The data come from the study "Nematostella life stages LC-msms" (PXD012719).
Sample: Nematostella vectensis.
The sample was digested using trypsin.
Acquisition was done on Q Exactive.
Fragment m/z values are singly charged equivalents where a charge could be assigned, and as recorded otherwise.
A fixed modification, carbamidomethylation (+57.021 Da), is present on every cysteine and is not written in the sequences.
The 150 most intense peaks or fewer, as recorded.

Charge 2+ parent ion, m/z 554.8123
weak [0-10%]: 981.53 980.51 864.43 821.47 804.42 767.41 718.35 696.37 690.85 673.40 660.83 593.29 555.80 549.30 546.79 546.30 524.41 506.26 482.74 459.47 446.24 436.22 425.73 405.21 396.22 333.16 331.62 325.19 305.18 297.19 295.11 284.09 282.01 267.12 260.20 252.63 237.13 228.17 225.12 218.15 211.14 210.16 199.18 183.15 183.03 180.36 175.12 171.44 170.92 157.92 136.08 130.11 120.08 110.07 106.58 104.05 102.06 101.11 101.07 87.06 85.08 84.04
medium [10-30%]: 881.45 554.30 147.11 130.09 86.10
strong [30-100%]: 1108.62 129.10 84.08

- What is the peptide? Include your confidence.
  KVNAFLMSAK, 99%

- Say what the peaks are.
  84.08 → immonium K-NH3
85.08 → immonium K-NH3 M+1
86.10 → immonium L/I
87.06 → immonium N
101.11 → a1
104.05 → immonium M
120.08 → immonium F
129.10 → y1-H2O
130.09 → y1-NH3
130.11 → y1-H2O M+1
147.11 → y1
210.16 → b2-H2O
211.14 → b2-NH3
218.15 → y2
228.17 → b2
305.18 → y3
325.19 → b3-NH3
333.16 → NAF internal
396.22 → b4-NH3
436.22 → y4
446.24 → b8²⁺
546.30 → parent-NH3²⁺
549.30 → y5
673.40 → b6
696.37 → y6
767.41 → y7
864.43 → y8-NH3
881.45 → y8
980.51 → y9
1108.62 → parent

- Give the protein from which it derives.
  CLIC N-terminal domain-containing protein (NEMVEDRAFT_v1g242968, A7S5C0), residues 148 to 157.

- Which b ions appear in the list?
  b2, b6 and b8.

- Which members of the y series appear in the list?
  y1, y2, y3, y4, y5, y6, y7, y8 and y9.

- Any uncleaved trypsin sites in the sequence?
  Number missed: 1, directly after K1.